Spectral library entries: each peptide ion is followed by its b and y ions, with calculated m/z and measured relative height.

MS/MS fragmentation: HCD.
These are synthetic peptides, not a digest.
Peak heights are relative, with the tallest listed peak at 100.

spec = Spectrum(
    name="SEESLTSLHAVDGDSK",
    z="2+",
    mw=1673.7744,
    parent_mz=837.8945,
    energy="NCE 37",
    data=[(147.113, 18, "y1"), (217.082, 100, "b2"), (234.145, 70, "y2"), (346.124, 31, "b3"), (406.193, 23, "y4"), (433.157, 16, "b4"), (521.220, 28, "y5"), (620.289, 29, "y6"), (691.326, 53, "y7"), (828.385, 45, "y8"), (941.469, 15, "y9"), (1028.501, 26, "y10"), (1129.548, 32, "y11"), (1242.632, 10, "y12"), (1329.664, 7, "y13"), (1441.644, 6, "b14")]
)

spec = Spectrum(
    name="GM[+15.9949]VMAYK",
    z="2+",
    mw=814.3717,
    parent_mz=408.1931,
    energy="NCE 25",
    data=[(147.113, 46, "y1"), (205.064, 51, "b2"), (304.133, 11, "b3"), (310.176, 33, "y2"), (379.682, 87, "y6^2"), (381.213, 44, "y3"), (512.254, 44, "y4"), (611.322, 100, "y5")]
)

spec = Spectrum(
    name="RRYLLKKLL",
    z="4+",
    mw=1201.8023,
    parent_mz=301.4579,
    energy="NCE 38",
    data=[(132.102, 24, "y1"), (157.108, 100, "b2^2"), (238.640, 51, "b3^2"), (295.182, 19, "b4^2"), (313.210, 20, "b2"), (351.724, 11, "b5^2"), (373.281, 5, "y3"), (415.772, 13, "b6^2"), (476.273, 7, "b3"), (589.357, 8, "b4"), (702.441, 10, "b5")]
)

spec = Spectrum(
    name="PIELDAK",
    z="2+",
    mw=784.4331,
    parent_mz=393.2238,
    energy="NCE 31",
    data=[(147.113, 51, "y1"), (211.144, 44, "b2"), (218.150, 100, "y2"), (333.177, 23, "y3"), (340.187, 24, "b3"), (446.261, 18, "y4"), (568.298, 18, "b5"), (575.304, 72, "y5"), (688.388, 66, "y6")]
)

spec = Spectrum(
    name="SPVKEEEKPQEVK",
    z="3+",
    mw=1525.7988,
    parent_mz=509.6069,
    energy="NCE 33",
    data=[(147.113, 48, "y1"), (185.092, 44, "b2"), (246.181, 30, "y2"), (284.160, 22, "b3"), (300.671, 43, "y5^2"), (364.719, 6, "y6^2"), (375.224, 12, "y3"), (412.255, 6, "b4"), (429.240, 12, "y7^2"), (464.243, 7, "b8^2"), (503.282, 6, "y4"), (541.298, 9, "b5"), (558.283, 17, "y9^2"), (600.335, 100, "y5"), (622.330, 69, "y10^2"), (641.320, 26, "b11^2"), (670.341, 16, "b6"), (671.864, 49, "y11^2"), (690.854, 15, "b12^2"), (720.391, 15, "y12^2"), (728.430, 11, "y6"), (799.383, 29, "b7"), (927.478, 10, "b8"), (986.515, 6, "y8"), (1115.558, 8, "y9")]
)

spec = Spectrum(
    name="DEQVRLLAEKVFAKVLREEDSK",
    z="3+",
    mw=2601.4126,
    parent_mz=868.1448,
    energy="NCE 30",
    data=[(147.113, 21, "y1"), (234.145, 100, "y2"), (245.077, 9, "b2"), (349.172, 9, "y3"), (373.135, 8, "b3"), (478.214, 8, "y4"), (552.306, 6, "y9^2"), (587.825, 5, "y10^2"), (607.257, 4, "y5"), (628.305, 7, "b5"), (641.362, 66, "b11^2"), (661.359, 27, "y11^2"), (710.893, 20, "y12^2"), (714.896, 18, "b12^2"), (741.389, 9, "b6"), (750.414, 6, "b13^2"), (763.358, 14, "y6"), (774.941, 20, "y13^2"), (814.462, 31, "b14^2"), (839.462, 5, "y14^2"), (854.473, 31, "b7"), (863.996, 31, "b15^2"), (876.442, 26, "y7"), (920.538, 12, "b16^2"), (925.510, 17, "b8"), (931.523, 5, "y16^2"), (975.511, 33, "y8"), (988.065, 4, "y17^2"), (998.589, 7, "b17^2"), (1054.553, 47, "b9"), (1063.110, 8, "b18^2"), (1103.605, 25, "y9"), (1174.643, 20, "y10"), (1182.648, 12, "b10"), (1185.145, 96, "b20^2"), (1228.661, 4, "b21^2"), (1281.716, 10, "b11"), (1321.711, 19, "y11")]
)

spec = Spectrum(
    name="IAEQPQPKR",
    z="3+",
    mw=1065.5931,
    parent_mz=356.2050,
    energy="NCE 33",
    data=[(175.119, 20, "y1"), (185.128, 5, "b2"), (200.637, 1, "y3^2"), (303.214, 2, "y2"), (313.193, 13, "y5^2"), (314.171, 1, "b3"), (377.222, 1, "y6^2"), (400.267, 47, "y3"), (441.743, 1, "y7^2"), (442.230, 1, "b4"), (446.748, 1, "b8^2"), (477.262, 1, "y8^2"), (528.325, 8, "y4"), (625.378, 100, "y5"), (753.437, 8, "y6"), (882.479, 1, "y7")]
)

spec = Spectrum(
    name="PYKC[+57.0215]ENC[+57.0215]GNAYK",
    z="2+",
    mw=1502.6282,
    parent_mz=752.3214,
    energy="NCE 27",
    data=[(147.113, 13, "y1"), (261.123, 29, "b2"), (310.176, 22, "y2"), (381.213, 5, "y3"), (389.218, 22, "b3"), (549.249, 8, "b4"), (597.737, 5, "b10^2"), (622.263, 100, "y10^2"), (678.292, 7, "b5"), (679.269, 7, "b11^2"), (703.795, 45, "y11^2"), (712.308, 5, "y6"), (792.334, 7, "b6"), (826.351, 18, "y7"), (955.394, 24, "y8"), (1115.424, 67, "y9"), (1194.467, 8, "b10"), (1243.519, 34, "y10"), (1357.530, 12, "b11")]
)

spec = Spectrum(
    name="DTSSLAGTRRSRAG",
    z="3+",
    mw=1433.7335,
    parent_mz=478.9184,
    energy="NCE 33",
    data=[(217.082, 19, "b2"), (390.210, 2, "y4"), (430.744, 5, "y8^2"), (466.263, 16, "y9^2"), (522.805, 10, "y10^2"), (566.321, 36, "y11^2"), (609.837, 100, "y12^2"), (660.361, 4, "y13^2")]
)

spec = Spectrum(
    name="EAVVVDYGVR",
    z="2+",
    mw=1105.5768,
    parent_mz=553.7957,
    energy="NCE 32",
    data=[(175.119, 10, "y1"), (201.087, 47, "b2"), (274.187, 1, "y2"), (300.155, 28, "b3"), (331.209, 8, "y3"), (354.687, 1, "y6^2"), (399.224, 6, "b4"), (404.222, 1, "y7^2"), (453.756, 1, "y8^2"), (494.272, 56, "y4"), (498.292, 1, "b5"), (609.299, 60, "y5"), (708.367, 100, "y6"), (807.436, 73, "y7"), (906.504, 20, "y8"), (977.541, 2, "y9")]
)

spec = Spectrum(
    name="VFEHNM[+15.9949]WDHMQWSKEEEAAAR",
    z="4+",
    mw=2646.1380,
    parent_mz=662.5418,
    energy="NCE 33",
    data=[(175.119, 56, "y1"), (246.156, 10, "y2"), (247.144, 37, "b2"), (317.193, 25, "y3"), (388.230, 66, "y4"), (452.230, 8, "y8^2"), (517.273, 72, "y5"), (524.912, 14, "y13^3"), (588.786, 11, "y10^2"), (606.748, 10, "b9^2"), (627.289, 12, "b5"), (646.315, 88, "y6"), (718.335, 15, "y12^2"), (736.298, 29, "b11^2"), (757.993, 40, "y18^3"), (774.324, 14, "b6"), (775.358, 100, "y7"), (786.865, 15, "y13^2"), (801.337, 31, "b19^3"), (844.378, 34, "y14^2"), (850.030, 11, "y20^3"), (903.453, 30, "y8"), (937.418, 13, "y15^2"), (990.485, 16, "y9"), (1176.564, 14, "y10")]
)

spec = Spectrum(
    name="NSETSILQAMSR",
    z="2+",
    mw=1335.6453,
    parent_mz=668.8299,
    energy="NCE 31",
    data=[(175.119, 9, "y1"), (202.082, 41, "b2"), (262.151, 13, "y2"), (331.125, 24, "b3"), (353.189, 1, "y6^2"), (393.191, 13, "y3"), (432.173, 8, "b4"), (464.229, 31, "y4"), (519.205, 2, "b5"), (592.287, 52, "y5"), (632.289, 2, "b6"), (705.371, 100, "y6"), (745.373, 1, "b7"), (818.455, 35, "y7"), (905.487, 65, "y8"), (944.468, 1, "b9"), (1006.535, 79, "y9"), (1135.578, 31, "y10"), (1222.610, 3, "y11")]
)

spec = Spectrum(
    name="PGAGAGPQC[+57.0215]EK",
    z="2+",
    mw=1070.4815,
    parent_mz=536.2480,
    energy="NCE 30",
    data=[(147.113, 11, "y1"), (155.081, 60, "b2"), (226.119, 44, "b3"), (276.155, 7, "y2"), (283.140, 25, "b4"), (331.152, 1, "y5^2"), (354.177, 33, "b5"), (359.663, 4, "y6^2"), (395.182, 3, "y7^2"), (411.199, 9, "b6"), (423.692, 4, "y8^2"), (436.186, 22, "y3"), (459.211, 4, "y9^2"), (487.722, 3, "y10^2"), (564.245, 4, "y4"), (636.310, 9, "b8"), (661.297, 32, "y5"), (718.319, 82, "y6"), (789.356, 30, "y7"), (796.341, 4, "b9"), (846.377, 62, "y8"), (917.415, 53, "y9"), (925.383, 8, "b10"), (974.436, 100, "y10")]
)